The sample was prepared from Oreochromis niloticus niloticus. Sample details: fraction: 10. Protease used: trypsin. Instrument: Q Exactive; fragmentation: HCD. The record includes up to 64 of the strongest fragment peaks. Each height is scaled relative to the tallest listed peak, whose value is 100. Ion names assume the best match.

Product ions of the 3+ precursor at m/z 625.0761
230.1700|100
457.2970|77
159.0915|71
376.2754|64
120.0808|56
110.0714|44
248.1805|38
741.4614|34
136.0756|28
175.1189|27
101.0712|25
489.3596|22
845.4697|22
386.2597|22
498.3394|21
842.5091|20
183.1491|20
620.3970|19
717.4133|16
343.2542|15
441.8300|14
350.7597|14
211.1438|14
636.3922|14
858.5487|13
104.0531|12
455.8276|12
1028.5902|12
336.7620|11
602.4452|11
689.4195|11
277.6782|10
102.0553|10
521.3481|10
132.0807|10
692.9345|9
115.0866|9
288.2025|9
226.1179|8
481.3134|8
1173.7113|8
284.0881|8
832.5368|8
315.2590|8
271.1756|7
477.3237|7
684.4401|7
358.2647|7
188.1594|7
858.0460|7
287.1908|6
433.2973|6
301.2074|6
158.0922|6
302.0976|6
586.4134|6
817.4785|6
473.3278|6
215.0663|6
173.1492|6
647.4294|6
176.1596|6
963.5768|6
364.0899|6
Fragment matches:
- y1 +K[TMT6plex], 376.2754
- y2 +L, 489.3596
- y3 +L, 602.4452
- y5 +TE, 832.5368
- y6 +M, 963.5768
- y8 +PL, 1173.7113
- b1 +[TMT6plex]-L, 343.2542
- b2++ +K[TMT6plex], 350.7597
- b4++ +PL, 455.8276
- b5++ +M, 521.3481
- b7++ +TE, 636.3922
- b8++ +L, 692.9345
- y1-H2O, 358.2647
- a1, 315.2590
- immonium E, 102.0553
- immonium M, 104.0531
- intact tag, 230.1700
Best match: [TMT6plex]-LK[TMT6plex]PLMTELLK[TMT6plex] 99%
Mods: a TMT 6/10/11-plex tag on the N-terminus, a TMT 6/10/11-plex tag on K2 and a TMT 6/10/11-plex tag on K10
Formula: C79[13C]12H160N15[15N]3O20S
Share of listed intensity explained: 29%
Bond coverage: 7 of 9
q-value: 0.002
Specificity: one end was not made by the enzyme